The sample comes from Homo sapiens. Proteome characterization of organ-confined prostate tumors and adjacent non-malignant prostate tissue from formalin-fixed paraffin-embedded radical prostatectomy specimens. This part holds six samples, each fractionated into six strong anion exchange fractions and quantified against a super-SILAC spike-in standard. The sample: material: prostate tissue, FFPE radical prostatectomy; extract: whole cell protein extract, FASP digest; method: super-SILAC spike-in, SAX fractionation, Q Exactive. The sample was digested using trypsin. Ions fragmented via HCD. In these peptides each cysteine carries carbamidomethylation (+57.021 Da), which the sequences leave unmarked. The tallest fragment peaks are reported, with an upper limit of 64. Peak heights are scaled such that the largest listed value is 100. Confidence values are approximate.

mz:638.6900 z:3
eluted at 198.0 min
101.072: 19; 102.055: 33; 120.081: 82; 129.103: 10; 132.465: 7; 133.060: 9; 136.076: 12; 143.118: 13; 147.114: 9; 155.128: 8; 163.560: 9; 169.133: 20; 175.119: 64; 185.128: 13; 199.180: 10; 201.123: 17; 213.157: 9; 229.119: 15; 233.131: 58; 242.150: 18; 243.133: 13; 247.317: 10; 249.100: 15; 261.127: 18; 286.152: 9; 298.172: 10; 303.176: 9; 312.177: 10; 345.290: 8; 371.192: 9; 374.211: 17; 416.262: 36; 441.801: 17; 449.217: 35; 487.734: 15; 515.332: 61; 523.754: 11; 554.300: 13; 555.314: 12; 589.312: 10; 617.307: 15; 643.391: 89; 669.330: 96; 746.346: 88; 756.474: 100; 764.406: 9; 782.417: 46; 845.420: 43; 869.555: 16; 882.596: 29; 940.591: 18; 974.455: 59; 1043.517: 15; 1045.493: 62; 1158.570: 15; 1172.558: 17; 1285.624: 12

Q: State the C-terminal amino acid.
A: Arginine, written R.

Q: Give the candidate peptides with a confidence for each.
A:
#1 [-17.0265]-QHLSPAEVEAILQVIQR | very high

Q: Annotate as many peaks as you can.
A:
175.12  y(1)
303.18  y(2)
416.26  y(3)
515.33  y(4)
643.39  y(5)
756.47  y(6)
869.56  y(7)
940.59  y(8)
249.10  b(2)
449.22  b(4)
617.31  b(6)
746.35  b(7)
845.42  b(8)
974.46  b(9)
487.73  b(9)++
1045.49  b(10)
1158.57  b(11)
286.15  y(2)-NH3
589.31  a(6)
185.13  internal-AI
201.12  internal-LS
229.12  internal-EV
242.15  internal-LQ
101.07  immonium Q
102.06  immonium E

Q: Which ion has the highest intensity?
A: That's y(6) at m/z 756.474, in other words the last 6 residues (LQVIQR), charge 1+.